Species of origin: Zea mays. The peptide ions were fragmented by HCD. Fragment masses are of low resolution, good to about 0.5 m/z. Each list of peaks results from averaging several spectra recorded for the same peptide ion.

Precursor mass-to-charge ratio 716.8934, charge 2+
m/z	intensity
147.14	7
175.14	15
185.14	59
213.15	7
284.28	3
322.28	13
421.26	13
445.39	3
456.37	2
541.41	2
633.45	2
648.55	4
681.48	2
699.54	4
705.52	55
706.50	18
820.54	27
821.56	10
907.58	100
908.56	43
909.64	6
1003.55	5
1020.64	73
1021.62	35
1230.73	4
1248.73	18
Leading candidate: AIEVLSDGNLVFR (confidence 99%)
PTMs: none
Chemical formula: C64H105N17O20
Monoisotopic mass: 1431.7722 Da
Stretches of unproven order: E3-V4, N9-L10
Marked peaks:
907.58 → y8
1020.64 → y9
185.14 → b2
705.52 → y6
908.56 → y8 13C
1021.62 → y9 13C
820.54 → y7
1248.73 → y11
706.50 → y6 13C
175.14 → y1
322.28 → y2
421.26 → y3
821.56 → y7 13C
1003.55 → y9-NH3
648.55 → y5
445.39 → y8-H2O++
681.48 → y12++